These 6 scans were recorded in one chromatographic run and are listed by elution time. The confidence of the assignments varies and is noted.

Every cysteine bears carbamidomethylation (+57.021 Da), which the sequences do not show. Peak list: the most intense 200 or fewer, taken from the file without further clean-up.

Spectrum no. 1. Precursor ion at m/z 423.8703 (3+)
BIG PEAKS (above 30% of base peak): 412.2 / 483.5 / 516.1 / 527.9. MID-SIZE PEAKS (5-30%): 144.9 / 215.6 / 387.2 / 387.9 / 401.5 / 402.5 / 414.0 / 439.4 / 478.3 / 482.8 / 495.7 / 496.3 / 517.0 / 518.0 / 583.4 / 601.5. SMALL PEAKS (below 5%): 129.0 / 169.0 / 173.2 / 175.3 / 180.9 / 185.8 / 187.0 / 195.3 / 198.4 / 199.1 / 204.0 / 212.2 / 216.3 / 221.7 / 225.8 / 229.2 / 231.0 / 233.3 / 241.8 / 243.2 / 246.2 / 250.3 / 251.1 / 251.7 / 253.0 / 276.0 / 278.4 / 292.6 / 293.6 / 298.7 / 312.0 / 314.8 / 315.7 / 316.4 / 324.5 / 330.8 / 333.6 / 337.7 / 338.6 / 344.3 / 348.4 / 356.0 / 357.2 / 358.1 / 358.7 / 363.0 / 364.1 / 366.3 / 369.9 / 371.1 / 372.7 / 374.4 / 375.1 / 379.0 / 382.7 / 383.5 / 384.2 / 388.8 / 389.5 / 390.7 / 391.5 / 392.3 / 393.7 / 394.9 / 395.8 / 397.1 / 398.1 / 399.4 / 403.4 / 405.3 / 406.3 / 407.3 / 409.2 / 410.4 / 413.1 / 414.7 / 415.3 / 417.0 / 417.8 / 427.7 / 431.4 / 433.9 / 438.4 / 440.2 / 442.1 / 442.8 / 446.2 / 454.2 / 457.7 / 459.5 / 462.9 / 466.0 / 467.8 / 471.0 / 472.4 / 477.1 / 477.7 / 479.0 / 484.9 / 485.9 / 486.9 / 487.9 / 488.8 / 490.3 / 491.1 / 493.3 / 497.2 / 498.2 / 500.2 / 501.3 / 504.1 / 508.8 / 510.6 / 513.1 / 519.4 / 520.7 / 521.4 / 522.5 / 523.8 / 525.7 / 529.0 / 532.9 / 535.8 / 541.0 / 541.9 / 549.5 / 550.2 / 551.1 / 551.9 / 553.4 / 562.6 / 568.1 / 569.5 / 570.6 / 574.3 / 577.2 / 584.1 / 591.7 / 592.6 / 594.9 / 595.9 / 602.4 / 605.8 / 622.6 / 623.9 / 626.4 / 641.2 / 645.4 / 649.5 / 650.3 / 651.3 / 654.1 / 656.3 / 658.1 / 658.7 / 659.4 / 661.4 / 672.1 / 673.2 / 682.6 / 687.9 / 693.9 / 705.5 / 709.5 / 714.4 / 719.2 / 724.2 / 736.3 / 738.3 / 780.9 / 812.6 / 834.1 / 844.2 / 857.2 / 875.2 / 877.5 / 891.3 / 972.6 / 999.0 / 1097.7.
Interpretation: no reliable match

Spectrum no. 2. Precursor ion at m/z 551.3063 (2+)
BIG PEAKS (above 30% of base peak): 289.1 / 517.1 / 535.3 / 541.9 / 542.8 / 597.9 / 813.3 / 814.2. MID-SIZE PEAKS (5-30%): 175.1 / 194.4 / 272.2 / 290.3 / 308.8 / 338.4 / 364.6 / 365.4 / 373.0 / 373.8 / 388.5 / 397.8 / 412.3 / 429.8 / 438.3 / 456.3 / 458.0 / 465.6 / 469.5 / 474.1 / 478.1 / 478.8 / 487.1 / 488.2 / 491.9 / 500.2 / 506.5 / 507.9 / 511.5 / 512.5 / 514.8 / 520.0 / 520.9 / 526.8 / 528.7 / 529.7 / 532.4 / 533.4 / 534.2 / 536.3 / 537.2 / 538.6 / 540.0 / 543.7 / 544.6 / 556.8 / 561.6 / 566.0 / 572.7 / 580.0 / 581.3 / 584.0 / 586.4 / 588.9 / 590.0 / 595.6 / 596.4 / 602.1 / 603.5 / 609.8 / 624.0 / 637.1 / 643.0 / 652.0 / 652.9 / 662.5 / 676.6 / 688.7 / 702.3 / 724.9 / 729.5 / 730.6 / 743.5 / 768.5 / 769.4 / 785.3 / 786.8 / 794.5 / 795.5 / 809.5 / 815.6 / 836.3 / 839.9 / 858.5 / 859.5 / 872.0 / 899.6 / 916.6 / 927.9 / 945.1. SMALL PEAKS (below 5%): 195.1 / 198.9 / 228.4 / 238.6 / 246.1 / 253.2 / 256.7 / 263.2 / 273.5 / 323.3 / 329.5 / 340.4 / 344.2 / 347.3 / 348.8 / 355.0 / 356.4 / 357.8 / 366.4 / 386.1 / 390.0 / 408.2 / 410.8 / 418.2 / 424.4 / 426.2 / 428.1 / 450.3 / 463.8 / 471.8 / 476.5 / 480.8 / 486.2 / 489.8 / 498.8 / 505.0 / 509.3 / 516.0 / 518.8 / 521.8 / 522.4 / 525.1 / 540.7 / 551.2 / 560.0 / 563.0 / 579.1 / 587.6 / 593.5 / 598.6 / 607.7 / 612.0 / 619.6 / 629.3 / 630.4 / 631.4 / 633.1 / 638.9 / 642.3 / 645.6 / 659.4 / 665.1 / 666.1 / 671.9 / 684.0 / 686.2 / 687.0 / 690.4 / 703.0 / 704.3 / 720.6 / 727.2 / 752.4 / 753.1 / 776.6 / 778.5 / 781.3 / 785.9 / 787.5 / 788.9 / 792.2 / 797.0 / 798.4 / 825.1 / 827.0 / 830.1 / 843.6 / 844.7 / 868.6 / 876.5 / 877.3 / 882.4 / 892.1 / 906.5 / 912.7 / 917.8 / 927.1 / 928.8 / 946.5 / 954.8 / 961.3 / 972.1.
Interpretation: unknown

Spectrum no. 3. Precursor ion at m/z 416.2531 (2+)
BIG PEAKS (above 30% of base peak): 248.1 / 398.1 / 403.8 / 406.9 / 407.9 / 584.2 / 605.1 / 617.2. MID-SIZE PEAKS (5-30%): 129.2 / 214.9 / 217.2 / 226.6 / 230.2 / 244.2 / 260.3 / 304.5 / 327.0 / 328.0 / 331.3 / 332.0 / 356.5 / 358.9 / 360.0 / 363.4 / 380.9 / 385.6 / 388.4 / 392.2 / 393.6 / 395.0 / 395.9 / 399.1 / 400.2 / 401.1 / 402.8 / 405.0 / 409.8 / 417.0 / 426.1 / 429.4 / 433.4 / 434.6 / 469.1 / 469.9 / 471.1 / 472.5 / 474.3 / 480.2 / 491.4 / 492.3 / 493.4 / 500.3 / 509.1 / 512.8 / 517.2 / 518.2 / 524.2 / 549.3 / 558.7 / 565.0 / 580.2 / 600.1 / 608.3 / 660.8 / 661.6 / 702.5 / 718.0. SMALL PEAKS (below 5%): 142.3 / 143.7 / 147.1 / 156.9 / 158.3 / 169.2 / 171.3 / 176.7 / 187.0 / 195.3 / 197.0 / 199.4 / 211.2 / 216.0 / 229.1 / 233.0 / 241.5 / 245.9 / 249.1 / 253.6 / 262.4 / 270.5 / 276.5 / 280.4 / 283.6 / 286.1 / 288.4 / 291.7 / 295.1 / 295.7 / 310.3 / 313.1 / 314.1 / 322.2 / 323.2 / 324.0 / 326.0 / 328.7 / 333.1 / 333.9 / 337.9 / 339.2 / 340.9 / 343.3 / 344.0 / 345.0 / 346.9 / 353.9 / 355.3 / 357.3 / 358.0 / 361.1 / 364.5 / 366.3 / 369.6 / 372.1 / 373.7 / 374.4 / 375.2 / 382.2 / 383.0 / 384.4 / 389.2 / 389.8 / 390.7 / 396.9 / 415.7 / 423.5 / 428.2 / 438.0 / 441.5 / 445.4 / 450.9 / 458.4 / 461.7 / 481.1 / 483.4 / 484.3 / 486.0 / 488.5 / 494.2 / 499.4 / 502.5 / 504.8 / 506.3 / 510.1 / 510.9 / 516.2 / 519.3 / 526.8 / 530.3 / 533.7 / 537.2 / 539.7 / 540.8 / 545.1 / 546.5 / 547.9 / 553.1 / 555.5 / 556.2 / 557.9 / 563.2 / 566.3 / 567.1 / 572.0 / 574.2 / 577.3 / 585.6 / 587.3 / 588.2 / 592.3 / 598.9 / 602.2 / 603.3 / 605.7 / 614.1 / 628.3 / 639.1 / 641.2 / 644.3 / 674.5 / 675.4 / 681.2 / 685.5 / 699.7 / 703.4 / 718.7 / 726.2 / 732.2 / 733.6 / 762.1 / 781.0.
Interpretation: unassigned

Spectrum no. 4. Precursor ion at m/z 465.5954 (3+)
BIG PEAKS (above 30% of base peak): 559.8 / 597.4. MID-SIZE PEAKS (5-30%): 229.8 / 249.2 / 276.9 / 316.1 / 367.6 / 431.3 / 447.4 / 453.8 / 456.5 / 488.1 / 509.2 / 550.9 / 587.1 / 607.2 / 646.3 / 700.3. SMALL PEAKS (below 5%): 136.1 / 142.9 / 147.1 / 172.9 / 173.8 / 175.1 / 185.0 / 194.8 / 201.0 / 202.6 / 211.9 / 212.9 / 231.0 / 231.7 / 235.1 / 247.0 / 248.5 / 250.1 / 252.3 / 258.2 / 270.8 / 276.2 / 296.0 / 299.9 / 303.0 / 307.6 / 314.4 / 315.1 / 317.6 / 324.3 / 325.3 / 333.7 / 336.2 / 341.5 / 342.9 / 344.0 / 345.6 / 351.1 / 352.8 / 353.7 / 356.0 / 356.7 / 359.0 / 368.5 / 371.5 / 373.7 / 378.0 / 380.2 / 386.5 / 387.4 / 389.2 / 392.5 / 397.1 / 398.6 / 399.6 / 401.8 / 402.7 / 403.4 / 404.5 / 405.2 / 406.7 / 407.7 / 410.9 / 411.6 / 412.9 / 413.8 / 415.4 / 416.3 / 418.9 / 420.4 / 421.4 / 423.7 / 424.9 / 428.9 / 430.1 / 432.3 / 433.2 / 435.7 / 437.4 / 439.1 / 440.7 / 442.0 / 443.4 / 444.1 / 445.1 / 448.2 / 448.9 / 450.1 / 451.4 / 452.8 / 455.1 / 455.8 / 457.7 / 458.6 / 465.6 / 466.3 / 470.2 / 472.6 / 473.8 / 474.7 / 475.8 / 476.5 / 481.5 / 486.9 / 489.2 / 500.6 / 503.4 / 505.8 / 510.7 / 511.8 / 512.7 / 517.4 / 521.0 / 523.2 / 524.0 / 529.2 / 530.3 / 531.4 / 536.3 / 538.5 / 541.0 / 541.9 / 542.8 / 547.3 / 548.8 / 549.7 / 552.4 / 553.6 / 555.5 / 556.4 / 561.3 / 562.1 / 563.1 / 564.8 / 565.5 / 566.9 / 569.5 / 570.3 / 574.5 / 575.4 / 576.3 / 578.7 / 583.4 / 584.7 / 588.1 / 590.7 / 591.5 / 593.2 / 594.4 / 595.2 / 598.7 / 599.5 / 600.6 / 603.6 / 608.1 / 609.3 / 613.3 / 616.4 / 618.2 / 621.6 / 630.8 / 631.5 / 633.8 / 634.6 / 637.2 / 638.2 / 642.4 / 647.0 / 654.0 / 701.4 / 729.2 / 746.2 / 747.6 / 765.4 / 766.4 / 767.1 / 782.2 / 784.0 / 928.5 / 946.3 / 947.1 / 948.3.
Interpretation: YLTASLDQSLKR
Confidence in the match: 0.90
Peaks accounted for:
y8++	473.8
y9++	509.2
y10++	559.8
y11++	616.4
b2	276.9
y10-H2O++	550.9
y10-H2O+++	367.6
y11-H2O++	607.2
b4-H2O	431.3
a2	249.2
b4-H2O 13C	432.3

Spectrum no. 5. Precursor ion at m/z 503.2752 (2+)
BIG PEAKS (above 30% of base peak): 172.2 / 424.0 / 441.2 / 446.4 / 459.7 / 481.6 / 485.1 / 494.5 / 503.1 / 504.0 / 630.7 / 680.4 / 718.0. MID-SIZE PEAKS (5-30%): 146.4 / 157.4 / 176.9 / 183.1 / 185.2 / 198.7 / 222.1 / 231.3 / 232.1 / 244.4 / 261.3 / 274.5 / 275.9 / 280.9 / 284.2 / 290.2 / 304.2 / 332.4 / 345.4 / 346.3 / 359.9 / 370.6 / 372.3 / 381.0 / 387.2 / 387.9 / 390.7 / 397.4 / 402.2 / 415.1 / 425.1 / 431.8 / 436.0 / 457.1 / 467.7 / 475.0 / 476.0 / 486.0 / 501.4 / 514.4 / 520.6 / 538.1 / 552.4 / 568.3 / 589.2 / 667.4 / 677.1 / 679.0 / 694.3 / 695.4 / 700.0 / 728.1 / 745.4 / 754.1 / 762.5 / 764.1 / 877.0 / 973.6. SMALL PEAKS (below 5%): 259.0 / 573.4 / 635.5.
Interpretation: not identified

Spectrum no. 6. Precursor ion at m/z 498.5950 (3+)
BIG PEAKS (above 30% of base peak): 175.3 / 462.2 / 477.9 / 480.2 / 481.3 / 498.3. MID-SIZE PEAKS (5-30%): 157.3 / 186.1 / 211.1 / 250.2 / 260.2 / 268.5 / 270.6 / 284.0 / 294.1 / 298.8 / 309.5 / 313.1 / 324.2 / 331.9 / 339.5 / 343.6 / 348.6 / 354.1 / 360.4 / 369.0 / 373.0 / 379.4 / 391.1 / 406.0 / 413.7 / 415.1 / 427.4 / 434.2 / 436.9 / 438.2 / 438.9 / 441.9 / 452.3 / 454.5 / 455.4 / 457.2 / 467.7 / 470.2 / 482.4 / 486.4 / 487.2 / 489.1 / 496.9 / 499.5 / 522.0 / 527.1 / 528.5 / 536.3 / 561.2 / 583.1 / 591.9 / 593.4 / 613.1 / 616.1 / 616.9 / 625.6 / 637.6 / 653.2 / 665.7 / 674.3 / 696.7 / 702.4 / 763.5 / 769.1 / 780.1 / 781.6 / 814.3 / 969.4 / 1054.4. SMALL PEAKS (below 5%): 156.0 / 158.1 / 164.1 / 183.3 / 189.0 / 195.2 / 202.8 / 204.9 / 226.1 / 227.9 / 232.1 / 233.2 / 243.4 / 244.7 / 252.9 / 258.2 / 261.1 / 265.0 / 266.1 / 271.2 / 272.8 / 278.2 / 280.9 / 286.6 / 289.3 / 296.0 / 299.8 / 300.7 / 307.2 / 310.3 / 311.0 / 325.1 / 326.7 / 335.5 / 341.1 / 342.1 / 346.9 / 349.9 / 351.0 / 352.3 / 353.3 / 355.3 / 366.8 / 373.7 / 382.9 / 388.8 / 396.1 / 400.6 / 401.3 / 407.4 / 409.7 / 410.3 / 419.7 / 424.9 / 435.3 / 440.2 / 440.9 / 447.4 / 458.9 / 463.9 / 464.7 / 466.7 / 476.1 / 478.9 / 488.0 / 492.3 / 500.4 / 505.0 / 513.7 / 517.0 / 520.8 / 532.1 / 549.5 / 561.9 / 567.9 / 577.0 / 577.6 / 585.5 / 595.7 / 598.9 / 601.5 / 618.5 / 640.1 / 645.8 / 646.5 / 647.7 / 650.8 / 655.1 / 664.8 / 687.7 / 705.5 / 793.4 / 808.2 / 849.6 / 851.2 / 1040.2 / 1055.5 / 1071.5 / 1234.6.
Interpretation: TTNHFIDELYIK
Confidence in the match: 0.60
Peaks accounted for:
y2	260.2
y6++	391.1
y11++	696.7
b7++	415.1
b8++	480.2
b9	1071.5
b10	1234.6
b11++	674.3
y10-H2O++	637.6
b6-H2O++	348.6
a2	175.3

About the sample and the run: Organism(s): Trichococcus patagoniensis. Cells lysed by French press; 40 µg protein run briefly on SDS gel, Coomassie stained, reduced and carbamidomethylated, cut into 4 slices, in-gel trypsin digestion; nanoLC–LTQ-Orbitrap XL MS/MS. Sample details: strain: DSM 18806T; material: cells; treatment: growth at 0 °C; extract: French press lysate, in-gel tryptic digest; fraction: gel slice c. The proteins had been digested by trypsin. Peptides were fragmented with CID. Fragment m/z values are accurate only to about 0.5.